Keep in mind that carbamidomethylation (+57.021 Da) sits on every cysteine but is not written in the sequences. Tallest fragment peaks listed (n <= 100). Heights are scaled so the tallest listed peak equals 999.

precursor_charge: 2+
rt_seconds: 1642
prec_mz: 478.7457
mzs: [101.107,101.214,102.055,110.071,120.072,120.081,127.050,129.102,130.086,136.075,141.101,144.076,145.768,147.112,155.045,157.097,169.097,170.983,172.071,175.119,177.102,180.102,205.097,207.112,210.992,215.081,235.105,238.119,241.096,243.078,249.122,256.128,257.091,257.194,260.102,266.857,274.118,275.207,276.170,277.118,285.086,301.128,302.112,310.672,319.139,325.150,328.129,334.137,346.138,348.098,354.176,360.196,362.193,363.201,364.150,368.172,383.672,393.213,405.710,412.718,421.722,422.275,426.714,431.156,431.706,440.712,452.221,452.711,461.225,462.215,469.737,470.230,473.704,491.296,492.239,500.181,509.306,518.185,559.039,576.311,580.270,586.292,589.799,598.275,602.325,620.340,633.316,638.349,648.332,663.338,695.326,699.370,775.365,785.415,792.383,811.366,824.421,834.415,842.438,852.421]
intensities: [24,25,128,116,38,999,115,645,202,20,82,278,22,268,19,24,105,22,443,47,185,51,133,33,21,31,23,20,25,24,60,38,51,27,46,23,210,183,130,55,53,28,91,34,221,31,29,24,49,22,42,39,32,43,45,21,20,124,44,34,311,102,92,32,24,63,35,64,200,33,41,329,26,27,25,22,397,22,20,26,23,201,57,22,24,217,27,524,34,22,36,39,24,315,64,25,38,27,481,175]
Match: NGFESFKK (firm, 99%)
Modifications: none
Molecular formula: C44H65N11O13
Theoretical neutral mass: 955.4763 Da
Precursor error: +0.5 ppm
Measured neutral mass: 955.477 Da
Residues whose order the peaks leave open: none
Matched peaks: [(101.107, "Imm-K"), (102.055, "Imm-E"), (120.081, "Imm-F"), (129.102, "y1-H2O"), (130.086, "y1-NH3"), (144.076, "a2"), (147.112, "y1"), (155.045, "b2-NH3"), (172.071, "b2"), (177.102, "int. GF-CO"), (205.097, "int. GF"), (207.112, "int. SF-CO"), (235.105, "int. SF"), (249.122, "int. FE-CO"), (257.194, "y2-H2O"), (275.207, "y2"), (276.170, "int. FK"), (277.118, "int. FE"), (301.128, "b3-H2O"), (302.112, "b3-NH3"), (310.672, "y5-H2O^2"), (319.139, "b3"), (334.137, "int. GFE"), (346.138, "int. FES-H2O"), (363.201, "int. SFK"), (364.150, "int. FES"), (393.213, "y6^2"), (412.718, "y7-H2O^2"), (421.722, "y7^2"), (422.275, "y3"), (431.156, "b4-NH3"), (469.737, "parent-H2O^2"), (470.230, "parent-NH3^2"), (491.296, "y4-H2O"), (509.306, "y4"), (518.185, "b5-NH3"), (620.340, "y5-H2O"), (638.349, "y5"), (785.415, "y6"), (824.421, "y7-H2O"), (842.438, "y7")]

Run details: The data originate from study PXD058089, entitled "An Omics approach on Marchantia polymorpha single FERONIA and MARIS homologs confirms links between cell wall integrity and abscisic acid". The sample was taken from Marchantia polymorpha. Recorded for this sample: run type: fraction series; material: thallus with rhizoids; pooled conditions: Tak-1, Tak-2, Mpfer-1, Mpmri-1; extract: strong cation exchange fractionation; fraction: SCX fraction 8. The digestion used trypsin. How were the spectra acquired? On Q Exactive Plus, using HCD.